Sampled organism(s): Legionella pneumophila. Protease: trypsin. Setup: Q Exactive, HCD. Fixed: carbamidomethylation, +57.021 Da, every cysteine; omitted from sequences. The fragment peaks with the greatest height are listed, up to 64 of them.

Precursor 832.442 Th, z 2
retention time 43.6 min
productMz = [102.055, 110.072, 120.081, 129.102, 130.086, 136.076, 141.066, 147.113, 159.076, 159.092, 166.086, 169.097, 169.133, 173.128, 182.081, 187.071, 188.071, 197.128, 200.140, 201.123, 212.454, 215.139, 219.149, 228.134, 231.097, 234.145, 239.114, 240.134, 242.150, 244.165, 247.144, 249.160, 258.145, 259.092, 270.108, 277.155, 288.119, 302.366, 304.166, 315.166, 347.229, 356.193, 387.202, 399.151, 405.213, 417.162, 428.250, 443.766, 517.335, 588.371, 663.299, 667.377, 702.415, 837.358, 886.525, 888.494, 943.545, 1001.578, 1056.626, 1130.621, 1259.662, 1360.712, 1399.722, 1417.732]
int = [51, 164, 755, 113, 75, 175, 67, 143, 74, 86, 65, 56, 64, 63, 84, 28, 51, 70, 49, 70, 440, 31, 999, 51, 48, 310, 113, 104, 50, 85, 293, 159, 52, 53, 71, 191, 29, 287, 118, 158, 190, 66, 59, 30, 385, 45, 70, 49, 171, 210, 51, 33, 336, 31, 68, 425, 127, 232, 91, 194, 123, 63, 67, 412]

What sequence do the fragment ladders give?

The precursor at m/z 832.442, charge 2+, has a neutral mass of 1662.869 Da.

Beginning at water plus a proton (19.018), read the y ions from the C-terminus:
y1 147.113: +128.095 = K
y2 234.145: +87.032 = S
y3 347.229: +113.084 = L/I
y5 517.335: +170.106 = a gap that could be A + V, or G + L/I
y6 588.371: +71.036 = A
y7 702.415: +114.044 = N
y8 888.494: +186.079 = W
y9 1001.578: +113.084 = L/I
y10 1130.621: +129.043 = E
y11 1259.662: +129.041 = E
y12 1360.712: +101.050 = T
y13 1417.732: +57.020 = G
What is left from the last y ion to MH+: 246.14 = a gap that could be F + V

b series | from N-terminus | start H+ (1.007):
b2 247.144: +246.137 = a gap that could be F + V
b3 304.166: +57.022 = G
b4 405.213: +101.047 = T
b6 663.299: +258.086 = tentatively E + E

Together the steps give [246.137 Da]GTEELWNA[170.106 Da]LSK, with each open stretch written as its mass. L = Leu or Ile.

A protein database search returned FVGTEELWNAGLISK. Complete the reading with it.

The gap of 246.137 is FV, calculated 246.137.
The gap of 170.106 is GL, calculated 170.106.
Whole peptide: calculated 1662.862 Da, measured 1662.869.

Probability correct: 99%
Identified fragments: 147.113 = y1 +K; 234.145 = y2 +S; 347.229 = y3 +I; 517.335 = y5 +GL; 588.371 = y6 +A; 702.415 = y7 +N; 888.494 = y8 +W; 1001.578 = y9 +L; 1130.621 = y10 +E; 1259.662 = y11 +E; 1360.712 = y12 +T; 1417.732 = y13 +G; 247.144 = b2 +FV; 304.166 = b3 +G; 405.213 = b4 +T; 663.299 = b6 +EE; 129.102 = y1-H2O; 130.086 = y1-NH3; 1399.722 = y13-H2O; 387.202 = b4-H2O; 219.149 = a2; 141.066 = int GT-H2O; 159.076 = int GT; 173.128 = int IS-CO; 201.123 = int IS; 231.097 = int TE; 240.134 = int VGT-H2O; 242.150 = int AGL; 258.145 = int VGT; 259.092 = int EE; 270.108 = int GTE-H2O; 288.119 = int GTE; 356.193 = int NAGL; 417.162 = int GTEE; 102.055 = imm(E); 120.081 = imm(F); 159.092 = imm(W)